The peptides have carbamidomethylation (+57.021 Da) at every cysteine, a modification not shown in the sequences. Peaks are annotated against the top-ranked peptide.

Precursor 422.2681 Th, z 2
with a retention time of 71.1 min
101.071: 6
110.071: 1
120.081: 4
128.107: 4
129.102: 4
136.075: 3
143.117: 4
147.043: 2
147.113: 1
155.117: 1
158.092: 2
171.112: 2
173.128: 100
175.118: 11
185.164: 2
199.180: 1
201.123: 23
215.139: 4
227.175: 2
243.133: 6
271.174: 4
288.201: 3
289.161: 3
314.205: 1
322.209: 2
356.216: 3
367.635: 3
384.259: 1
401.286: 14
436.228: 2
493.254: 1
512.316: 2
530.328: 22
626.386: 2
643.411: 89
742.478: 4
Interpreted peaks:
175.118	y1
288.201	y2
401.286	y3
530.328	y4
643.411	y5
322.209	y5^2+
742.478	y6
201.123	b2
314.205	b3
158.092	y1-17
271.174	y2-17
384.259	y3-17
512.316	y4-18
626.386	y5-17
173.128	a2
199.180	internal-IL-28
215.139	internal-LE-28
227.175	internal-IL
243.133	internal-LE
356.216	internal-LEI
ID: TVLEILR (probable, 95%)
Modifications: none | Chemical formula: C38H70N10O11 | Calculated monoisotopic mass: 842.5226 Da | Share of listed intensity explained: 87% | Cleavages seen: 6 of 6 | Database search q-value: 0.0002 | Precursor neutral mass: 842.522 Da | Stretches of unproven order: none

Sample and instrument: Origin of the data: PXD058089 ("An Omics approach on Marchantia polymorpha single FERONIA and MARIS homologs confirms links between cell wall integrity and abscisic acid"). Source species: Marchantia polymorpha. Recorded for this sample: run type: fraction series; material: thallus with rhizoids; pooled conditions: Tak-1, Tak-2, Mpfer-1, Mpmri-1; extract: strong cation exchange fractionation; fraction: SCX fraction 8. Protein cleavage by trypsin. Fragmentation was carried out by HCD, with Q Exactive Plus as the instrument.